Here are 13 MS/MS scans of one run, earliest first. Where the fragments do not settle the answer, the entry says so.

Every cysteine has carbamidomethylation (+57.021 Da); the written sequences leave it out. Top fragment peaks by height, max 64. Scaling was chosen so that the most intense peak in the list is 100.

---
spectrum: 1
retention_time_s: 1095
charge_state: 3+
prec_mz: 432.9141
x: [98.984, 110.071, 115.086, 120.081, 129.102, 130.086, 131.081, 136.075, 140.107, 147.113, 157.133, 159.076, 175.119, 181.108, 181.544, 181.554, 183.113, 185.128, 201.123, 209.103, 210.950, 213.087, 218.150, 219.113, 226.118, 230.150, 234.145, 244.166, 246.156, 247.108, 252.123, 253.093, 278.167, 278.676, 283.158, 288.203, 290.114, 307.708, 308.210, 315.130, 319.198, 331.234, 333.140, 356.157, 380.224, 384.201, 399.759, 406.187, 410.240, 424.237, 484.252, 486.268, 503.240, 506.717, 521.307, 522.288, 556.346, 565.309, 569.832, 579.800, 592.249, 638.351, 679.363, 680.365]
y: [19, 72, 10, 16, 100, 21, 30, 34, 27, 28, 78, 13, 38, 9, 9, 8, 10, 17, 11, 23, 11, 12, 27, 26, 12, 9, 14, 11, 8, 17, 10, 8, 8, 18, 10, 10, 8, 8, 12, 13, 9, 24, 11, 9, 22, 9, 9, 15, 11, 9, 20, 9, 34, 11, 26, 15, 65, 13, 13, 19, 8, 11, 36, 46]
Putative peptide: SAPGGGSKVPQK[Propionyl]K
Posterior probability: 0.90
Ions assigned: y1-H2O 129.102, y4 556.346, a2 131.081, y1 147.113, y10++ 521.307, y2 331.234, y11+++ 380.224, y1-NH3 130.086, y4++ 278.676, y11++ 569.832, b2 159.076, y3++ 230.150

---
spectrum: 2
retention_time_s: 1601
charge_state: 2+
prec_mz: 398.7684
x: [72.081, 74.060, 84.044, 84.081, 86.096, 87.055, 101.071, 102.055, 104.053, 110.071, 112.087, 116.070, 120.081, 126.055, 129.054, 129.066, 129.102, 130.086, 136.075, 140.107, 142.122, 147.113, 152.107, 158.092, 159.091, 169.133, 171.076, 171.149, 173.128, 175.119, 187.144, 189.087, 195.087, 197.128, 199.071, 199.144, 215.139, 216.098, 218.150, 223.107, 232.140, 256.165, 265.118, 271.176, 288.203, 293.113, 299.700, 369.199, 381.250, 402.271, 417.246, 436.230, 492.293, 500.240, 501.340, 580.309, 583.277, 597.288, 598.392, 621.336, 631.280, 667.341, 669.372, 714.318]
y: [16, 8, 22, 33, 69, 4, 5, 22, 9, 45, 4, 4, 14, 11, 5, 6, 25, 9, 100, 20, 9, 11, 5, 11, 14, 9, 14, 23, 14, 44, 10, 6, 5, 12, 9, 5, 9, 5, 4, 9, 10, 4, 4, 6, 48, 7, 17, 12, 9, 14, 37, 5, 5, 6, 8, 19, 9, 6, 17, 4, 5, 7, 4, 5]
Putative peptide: VVPVK[Propionyl]AK
Posterior probability: 0.40
Runners-up: another sequence or form [0.60]
Ions assigned: K-NH3 immonium 84.081, y1-H2O 129.102, a2 171.149, y5 598.392, y5++ 299.700, V immonium 72.081, y3 402.271, y1 147.113, y1-NH3 130.086, y4 501.340, b2 199.144, y2 218.150

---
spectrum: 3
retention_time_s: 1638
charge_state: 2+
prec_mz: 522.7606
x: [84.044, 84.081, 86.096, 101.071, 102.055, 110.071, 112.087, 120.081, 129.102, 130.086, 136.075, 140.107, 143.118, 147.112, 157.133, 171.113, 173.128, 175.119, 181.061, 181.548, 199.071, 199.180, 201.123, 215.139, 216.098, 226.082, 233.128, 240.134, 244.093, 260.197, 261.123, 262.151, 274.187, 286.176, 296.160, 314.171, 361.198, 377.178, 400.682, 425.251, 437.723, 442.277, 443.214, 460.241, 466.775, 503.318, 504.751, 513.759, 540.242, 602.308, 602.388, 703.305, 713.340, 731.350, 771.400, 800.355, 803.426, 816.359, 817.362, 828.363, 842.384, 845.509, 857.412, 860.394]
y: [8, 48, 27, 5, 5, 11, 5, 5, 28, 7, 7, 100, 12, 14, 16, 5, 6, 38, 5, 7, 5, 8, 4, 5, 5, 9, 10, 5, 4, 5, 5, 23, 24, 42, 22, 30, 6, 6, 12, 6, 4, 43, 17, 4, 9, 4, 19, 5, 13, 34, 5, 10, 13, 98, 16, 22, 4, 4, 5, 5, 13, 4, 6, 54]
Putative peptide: K[Propionyl]EECPAVR
Posterior probability: 0.75
Runners-up: [Propionyl]-KEECPAVR [0.15]
Ions assigned, taking the likeliest candidate: y6 731.350, y7 860.394, y4 442.277, a2 286.176, y1 175.119, y5 602.308, b2 314.171, y2 274.187, b2-H2O 296.160, b3 443.214, a1 157.133, y6-H2O 713.340, y7-H2O 842.384, AV-CO internal 143.118, E-H2O immonium 84.044, y4-NH3 425.251, E immonium 102.055, prec-H2O++ 513.759, R-NH3 immonium 112.087, AV internal 171.113

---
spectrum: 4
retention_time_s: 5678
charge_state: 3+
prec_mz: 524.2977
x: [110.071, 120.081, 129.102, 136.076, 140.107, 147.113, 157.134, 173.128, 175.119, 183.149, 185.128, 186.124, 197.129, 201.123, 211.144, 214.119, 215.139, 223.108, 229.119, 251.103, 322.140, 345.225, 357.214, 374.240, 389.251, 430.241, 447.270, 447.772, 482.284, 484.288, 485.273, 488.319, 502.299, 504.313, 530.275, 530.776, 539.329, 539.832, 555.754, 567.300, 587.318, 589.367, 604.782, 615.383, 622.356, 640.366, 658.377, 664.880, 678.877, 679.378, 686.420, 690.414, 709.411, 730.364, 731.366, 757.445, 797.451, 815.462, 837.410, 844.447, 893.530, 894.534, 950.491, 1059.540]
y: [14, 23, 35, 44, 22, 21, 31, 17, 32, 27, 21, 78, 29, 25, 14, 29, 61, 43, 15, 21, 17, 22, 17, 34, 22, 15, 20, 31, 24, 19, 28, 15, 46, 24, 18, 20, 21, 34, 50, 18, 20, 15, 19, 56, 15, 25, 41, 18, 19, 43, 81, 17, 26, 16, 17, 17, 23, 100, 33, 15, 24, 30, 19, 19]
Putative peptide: EISYAIK[Propionyl]NIHGIR picked at isotope +1
Posterior probability: 0.70
Runners-up: another sequence or form [0.30]
Ions assigned: a2 215.139, Y immonium 136.076, y9++ isotope 539.832, y1 175.119, y7++ isotope 447.772, y7 isotope 894.534, y6 709.411, y4 482.284, y7 893.530, y3 345.225, y9++ 539.329, y7++ 447.270, b7-NH3 844.447, H immonium 110.071

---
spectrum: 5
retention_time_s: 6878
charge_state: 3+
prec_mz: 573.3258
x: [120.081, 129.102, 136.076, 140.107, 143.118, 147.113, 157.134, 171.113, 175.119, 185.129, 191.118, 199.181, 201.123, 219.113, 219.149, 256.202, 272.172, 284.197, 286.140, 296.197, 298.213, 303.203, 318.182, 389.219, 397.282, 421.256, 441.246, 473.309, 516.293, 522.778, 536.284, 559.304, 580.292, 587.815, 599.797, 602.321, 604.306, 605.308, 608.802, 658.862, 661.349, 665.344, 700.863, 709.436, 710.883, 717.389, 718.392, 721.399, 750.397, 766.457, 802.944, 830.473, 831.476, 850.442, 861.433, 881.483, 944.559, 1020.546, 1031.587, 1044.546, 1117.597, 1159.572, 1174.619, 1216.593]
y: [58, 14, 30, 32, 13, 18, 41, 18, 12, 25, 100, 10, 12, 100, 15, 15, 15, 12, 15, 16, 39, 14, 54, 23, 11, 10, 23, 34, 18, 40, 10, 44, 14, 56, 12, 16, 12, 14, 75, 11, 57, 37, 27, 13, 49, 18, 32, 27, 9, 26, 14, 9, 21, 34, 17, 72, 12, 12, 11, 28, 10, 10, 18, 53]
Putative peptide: IK[Propionyl]VFGPGIEGKDVFR
Posterior probability: 0.90
Ions assigned: F immonium 120.081, y12++ 661.349, y11++ 587.815, y13++ 710.883, y10++ 559.304, b2 298.213, y7 850.442, y6 721.399, y11 1174.619, y14++ 802.944, y1 175.119, y9 1020.546, b3 397.282, y3 421.256, y4 536.284, y10 1117.597

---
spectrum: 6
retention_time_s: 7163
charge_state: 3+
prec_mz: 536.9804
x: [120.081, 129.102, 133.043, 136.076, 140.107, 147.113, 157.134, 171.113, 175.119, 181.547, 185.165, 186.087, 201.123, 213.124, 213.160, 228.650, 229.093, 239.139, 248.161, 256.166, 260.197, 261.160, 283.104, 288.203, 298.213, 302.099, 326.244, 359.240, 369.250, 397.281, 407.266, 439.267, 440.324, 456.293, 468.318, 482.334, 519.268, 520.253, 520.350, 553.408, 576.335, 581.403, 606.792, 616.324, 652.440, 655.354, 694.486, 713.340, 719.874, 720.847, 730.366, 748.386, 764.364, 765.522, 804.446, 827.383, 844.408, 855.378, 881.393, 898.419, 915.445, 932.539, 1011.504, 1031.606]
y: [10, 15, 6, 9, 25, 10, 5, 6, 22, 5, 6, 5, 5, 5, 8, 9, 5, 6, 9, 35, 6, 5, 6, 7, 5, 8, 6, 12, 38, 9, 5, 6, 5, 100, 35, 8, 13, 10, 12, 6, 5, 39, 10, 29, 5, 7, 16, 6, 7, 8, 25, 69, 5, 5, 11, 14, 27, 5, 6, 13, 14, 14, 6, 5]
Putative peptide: AK[Propionyl]LVILANNCPALR
Posterior probability: 0.90
Ions assigned: y4 456.293, b5 581.403, b3 369.250, b4 468.318, b2 256.166, y5 616.324, y7 844.408, y6 730.366, y1 175.119, b6 694.486, y7-NH3 827.383, y8 915.445, y8-NH3 898.419, y3 359.240, y4++ 228.650, K[Propionyl]LV internal 397.281, LV internal 213.160, y2 288.203, y6-NH3 713.340, C(cam) immonium 133.043, LVI internal 326.244, LV-CO internal 185.165, y4-NH3 439.267, b2-NH3 239.139, y9-NH3 1011.504, a5 553.408, a4 440.324, b7 765.522, NN internal 229.093, AN internal 186.087, K[Propionyl]L internal 298.213

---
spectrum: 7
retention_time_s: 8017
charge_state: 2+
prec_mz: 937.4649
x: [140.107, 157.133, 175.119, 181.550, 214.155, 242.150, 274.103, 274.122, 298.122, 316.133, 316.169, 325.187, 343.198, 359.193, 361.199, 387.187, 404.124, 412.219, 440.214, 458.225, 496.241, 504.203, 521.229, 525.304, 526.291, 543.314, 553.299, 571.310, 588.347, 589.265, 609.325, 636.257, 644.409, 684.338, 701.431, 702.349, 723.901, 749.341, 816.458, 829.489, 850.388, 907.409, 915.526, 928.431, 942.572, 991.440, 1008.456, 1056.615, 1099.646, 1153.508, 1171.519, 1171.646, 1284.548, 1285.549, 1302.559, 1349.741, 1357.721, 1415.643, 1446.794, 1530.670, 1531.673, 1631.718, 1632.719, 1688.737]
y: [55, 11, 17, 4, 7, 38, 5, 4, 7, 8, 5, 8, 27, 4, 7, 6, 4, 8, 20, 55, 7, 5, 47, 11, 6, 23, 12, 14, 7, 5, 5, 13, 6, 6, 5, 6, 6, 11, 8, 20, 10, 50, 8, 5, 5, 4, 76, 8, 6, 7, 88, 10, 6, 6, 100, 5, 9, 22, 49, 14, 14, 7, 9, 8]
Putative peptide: ICDQWDNLGALTQK[Propionyl]R
Posterior probability: 0.40
Runners-up: another sequence or form [0.60]
Ions assigned: y7 829.489, y1 175.119, y10 1171.646, y11 1357.721, y9 1056.615, y4 588.347, y8 942.572, y5 701.431, b2 274.122

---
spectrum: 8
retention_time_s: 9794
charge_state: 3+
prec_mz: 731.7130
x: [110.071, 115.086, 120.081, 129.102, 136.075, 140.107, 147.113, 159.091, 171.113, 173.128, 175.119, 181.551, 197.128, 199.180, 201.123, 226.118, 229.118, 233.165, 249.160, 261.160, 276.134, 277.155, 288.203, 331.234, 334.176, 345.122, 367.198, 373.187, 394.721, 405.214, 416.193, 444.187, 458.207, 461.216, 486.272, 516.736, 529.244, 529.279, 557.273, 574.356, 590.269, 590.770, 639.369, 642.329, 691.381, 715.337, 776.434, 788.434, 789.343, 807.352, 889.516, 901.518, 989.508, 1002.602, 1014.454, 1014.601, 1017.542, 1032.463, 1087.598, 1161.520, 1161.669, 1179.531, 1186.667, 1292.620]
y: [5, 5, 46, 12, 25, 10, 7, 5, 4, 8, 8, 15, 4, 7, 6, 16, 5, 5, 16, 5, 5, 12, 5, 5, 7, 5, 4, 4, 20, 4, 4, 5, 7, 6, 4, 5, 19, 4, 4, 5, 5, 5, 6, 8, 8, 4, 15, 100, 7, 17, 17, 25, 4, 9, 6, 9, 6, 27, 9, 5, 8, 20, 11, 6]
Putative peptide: LGYAGN[Deamidated]TEPQFIIPSCIAIK
Posterior probability: 0.95
Ions assigned: y7 788.434, F immonium 120.081, b10 1032.463, y8 901.518, Y immonium 136.075, b11 1179.531, y7++ 394.721, PSCIA internal 529.244, b8 807.352, PQ internal 226.118, y1-H2O 129.102, y9 1014.601, PSCIAI internal 642.329, y10 1161.669, y6 691.381, b3 334.176, b8-H2O 789.343, IPSC internal 458.207, y1 147.113, b12 1292.620, b10-H2O 1014.454, y3 331.234, FI internal 261.160, QF internal 276.134, PSC internal 345.122, b11-H2O 1161.520, FI-CO internal 233.165, b2 171.113, PQFI internal 486.272, PQF internal 373.187, b4 405.214

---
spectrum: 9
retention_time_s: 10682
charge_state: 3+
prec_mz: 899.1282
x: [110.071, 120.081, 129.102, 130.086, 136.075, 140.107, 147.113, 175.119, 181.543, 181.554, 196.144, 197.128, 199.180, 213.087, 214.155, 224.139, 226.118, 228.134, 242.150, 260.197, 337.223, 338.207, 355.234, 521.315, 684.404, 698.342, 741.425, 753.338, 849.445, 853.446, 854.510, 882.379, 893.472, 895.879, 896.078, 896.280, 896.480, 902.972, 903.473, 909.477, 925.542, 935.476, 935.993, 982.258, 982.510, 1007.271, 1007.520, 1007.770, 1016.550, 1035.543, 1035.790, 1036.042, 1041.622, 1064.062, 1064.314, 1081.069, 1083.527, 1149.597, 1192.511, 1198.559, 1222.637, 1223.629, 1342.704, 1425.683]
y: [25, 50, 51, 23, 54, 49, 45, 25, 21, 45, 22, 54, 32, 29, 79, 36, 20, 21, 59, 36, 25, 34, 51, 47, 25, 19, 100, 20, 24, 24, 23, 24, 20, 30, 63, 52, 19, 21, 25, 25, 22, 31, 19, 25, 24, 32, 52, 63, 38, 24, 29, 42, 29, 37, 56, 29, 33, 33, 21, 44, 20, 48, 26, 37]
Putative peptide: MALSGQQQGPPVAEMMLALGPK[Propionyl]EVR picked at isotope +1
Posterior probability: 0.20
Runners-up: MALSGQQQ[Deamidated]GPPVAEMMLALGPK[Propionyl]EVR [0.10]; MALSGQQ[Deamidated]QGPPVAEMMLALGPK[Propionyl]EVR [0.05]; MALSGQ[Deamidated]QQGPPVAEMMLALGPK[Propionyl]EVR [0.05]; another sequence or form [0.60]
Ions assigned, taking the likeliest candidate: y6 741.425, y1 175.119, y5 684.404, y7 854.510, y8 925.542

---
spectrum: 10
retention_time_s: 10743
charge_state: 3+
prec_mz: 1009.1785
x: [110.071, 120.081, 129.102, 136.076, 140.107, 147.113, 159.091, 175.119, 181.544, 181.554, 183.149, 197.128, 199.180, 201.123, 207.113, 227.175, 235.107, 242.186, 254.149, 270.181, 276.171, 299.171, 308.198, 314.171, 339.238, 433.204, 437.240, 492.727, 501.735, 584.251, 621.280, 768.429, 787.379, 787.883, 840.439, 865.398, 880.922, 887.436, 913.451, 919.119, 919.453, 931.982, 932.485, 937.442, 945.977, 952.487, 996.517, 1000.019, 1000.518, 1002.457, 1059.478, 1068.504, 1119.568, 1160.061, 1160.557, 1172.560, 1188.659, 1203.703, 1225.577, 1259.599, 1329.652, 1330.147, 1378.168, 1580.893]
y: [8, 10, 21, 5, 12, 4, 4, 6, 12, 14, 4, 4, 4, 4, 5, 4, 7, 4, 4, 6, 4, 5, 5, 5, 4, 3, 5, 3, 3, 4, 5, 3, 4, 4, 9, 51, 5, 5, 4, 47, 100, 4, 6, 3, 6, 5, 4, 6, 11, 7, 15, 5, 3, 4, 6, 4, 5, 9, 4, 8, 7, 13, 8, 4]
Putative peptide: VGLPPLEK[Propionyl]FNNWGGSLSLGHPFGATGCR picked at isotope +1
Posterior probability: 0.40
Runners-up: another sequence or form [0.60]
Ions assigned: y25+++ isotope 919.453, y8 865.398, y25+++ 919.119, a2 129.102, y10 1059.478, y24++ isotope 1330.147, F immonium 120.081, y12 1259.599, y25++ 1378.168, H immonium 110.071, y24++ 1329.652, y9 1002.457, y1 175.119, y21++ isotope 1160.557, b3 270.181, LPP internal 308.198, PPLE internal 437.240, y6 621.280, y16++ isotope 787.883, a3 242.186, W immonium 159.091, y11 1172.560, y21++ 1160.061, y16++ 787.379, y8++ 433.204, y9++ 501.735, y18++ 937.442, PPLEK[Propionyl]F internal 768.429, y9-H2O++ 492.727

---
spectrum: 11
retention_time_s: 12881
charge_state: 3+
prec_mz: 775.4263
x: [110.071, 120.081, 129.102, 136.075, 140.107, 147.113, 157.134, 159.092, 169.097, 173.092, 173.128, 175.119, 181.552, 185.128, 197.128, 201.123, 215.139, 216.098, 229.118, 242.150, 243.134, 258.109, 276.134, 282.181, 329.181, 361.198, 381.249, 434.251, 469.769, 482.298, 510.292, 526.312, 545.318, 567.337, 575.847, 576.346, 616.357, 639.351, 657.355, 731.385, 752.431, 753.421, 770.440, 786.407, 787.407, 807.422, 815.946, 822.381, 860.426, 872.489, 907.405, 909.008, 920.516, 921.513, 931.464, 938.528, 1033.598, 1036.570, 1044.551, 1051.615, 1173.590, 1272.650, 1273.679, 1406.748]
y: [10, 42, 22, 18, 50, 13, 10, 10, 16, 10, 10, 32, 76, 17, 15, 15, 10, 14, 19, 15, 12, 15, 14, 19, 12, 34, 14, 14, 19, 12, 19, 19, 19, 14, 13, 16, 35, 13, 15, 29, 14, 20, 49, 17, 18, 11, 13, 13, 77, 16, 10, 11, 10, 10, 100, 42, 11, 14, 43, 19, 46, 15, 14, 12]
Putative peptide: QLSQSLLPAIVELAEDAK[Propionyl]WR picked at isotope +1
Posterior probability: 0.90
Ions assigned: y7 931.464, y6 860.426, b7 770.440, y9 1173.590, y8 1044.551, b9 938.528, y4 616.357, y2 361.198, y1 175.119, y5 731.385, b7-NH3 753.421, LPA internal 282.181, y3 545.318, VE internal 229.118, PAIVE internal 510.292, b10 1051.615, AI internal 185.128, PA internal 169.097, LS internal 201.123, b2 242.150, b6 657.355, y10 1272.650, b7-H2O 752.431, SQ internal 216.098, PAIV internal 381.249, b6-H2O 639.351, EL internal 243.134, b3 329.181, b10-H2O 1033.598, b9-H2O isotope 921.513, b9-H2O 920.516, AI-CO internal 157.134, EL-CO internal 215.139, LS-CO internal 173.128, W immonium 159.092

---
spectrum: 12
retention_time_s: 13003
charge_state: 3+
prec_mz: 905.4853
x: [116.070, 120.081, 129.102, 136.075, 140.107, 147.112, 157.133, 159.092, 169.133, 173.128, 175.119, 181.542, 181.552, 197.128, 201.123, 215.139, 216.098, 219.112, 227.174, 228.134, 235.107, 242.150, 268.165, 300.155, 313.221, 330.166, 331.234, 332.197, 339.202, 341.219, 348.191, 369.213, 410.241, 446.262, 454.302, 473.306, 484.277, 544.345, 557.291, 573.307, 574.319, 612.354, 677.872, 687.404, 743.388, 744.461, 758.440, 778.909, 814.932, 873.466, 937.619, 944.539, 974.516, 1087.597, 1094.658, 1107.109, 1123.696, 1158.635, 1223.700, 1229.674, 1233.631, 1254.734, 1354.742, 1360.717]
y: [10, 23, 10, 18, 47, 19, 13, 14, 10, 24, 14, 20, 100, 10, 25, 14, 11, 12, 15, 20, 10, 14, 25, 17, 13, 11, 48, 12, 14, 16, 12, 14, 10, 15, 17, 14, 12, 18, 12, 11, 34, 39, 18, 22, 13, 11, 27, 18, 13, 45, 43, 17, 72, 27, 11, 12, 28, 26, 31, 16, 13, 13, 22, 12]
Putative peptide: GLGILSLK[Propionyl]QQEMMAALTDAIQDK[Propionyl]K
Posterior probability: 0.45
Runners-up: another sequence or form [0.55]
Ions assigned: y8 974.516, y2 331.234, y7 873.466, b11++ 612.354, y4 574.319, b11 1223.700, y6 758.440, y9 1087.597, y10 1158.635, LS internal 201.123, LS-CO internal 173.128, y5 687.404, b12 1354.742, b3 228.134, y1 147.112, b14++ 778.909, b12++ 677.872, DK[Propionyl] internal 300.155, b5 454.302, b4 341.219, y11 1229.674, y3 446.262, IL internal 227.174, LT internal 215.139, IQ internal 242.150, b13++ 743.388, y2-H2O 313.221, y4-NH3 557.291, y12 1360.717, b10 1094.658, LTD internal 330.166, y1-H2O 129.102, LT-H2O internal 197.128

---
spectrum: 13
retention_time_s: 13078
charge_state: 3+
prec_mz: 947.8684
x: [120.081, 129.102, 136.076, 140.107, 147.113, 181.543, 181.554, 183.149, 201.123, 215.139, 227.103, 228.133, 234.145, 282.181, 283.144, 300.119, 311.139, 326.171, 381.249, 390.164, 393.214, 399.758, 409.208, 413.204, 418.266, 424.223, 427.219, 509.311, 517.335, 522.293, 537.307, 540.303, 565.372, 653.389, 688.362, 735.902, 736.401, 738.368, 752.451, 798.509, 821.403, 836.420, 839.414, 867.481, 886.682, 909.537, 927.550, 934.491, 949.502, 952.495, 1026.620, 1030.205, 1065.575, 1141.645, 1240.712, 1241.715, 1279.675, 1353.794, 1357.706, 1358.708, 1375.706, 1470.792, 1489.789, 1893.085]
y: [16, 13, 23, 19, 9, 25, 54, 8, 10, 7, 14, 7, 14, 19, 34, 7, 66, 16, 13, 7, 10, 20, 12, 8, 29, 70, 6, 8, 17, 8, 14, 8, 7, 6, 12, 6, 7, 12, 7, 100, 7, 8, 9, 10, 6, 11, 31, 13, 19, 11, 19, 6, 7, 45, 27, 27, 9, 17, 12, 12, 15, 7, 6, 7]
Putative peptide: YFILPDSLPLDTLLVDVEPK[Propionyl]VK[Propionyl]SK
Posterior probability: 0.90
Ions assigned: y6 798.509, b3 424.223, b2 311.139, y9 1141.645, a2 283.144, y7 927.550, y3 418.266, y10 isotope 1241.715, y10 1240.712, Y immonium 136.076, y6++ 399.758, b8 949.502, y8 1026.620, PK[Propionyl] internal 282.181, y11 1353.794, y4 517.335, F immonium 120.081, LPD internal 326.171, b12 1375.706, b4 537.307, y2 234.145, EP internal 227.103, y1-H2O 129.102, PK[Propionyl]V internal 381.249, b12-H2O isotope 1358.708, b12-H2O 1357.706, y7-H2O 909.537, y3-NH3++ 201.123, y1 147.113, PLDTL internal 540.303, b7 836.420, a4 509.311, LPDS internal 413.204, b13-H2O 1470.792, PK[Propionyl]VK[Propionyl] internal 565.372, TL internal 215.139, PDS internal 300.119, y16 1893.085, PLDTLL internal 653.389, PLDT internal 427.219

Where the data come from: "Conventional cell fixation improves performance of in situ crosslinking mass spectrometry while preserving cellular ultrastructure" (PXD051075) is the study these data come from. Species listed for the study: Escherichia coli and Homo sapiens. Sample conditions: strain: A549; material: cells; treatment: no fixation; dose: 1 mM labeling reagent; time: 30 min labeling; medium: Ham's F-12K with 10% FBS. Proteins were proteolysed with trypsin. Fragmentation by HCD; spectra measured on Orbitrap Eclipse.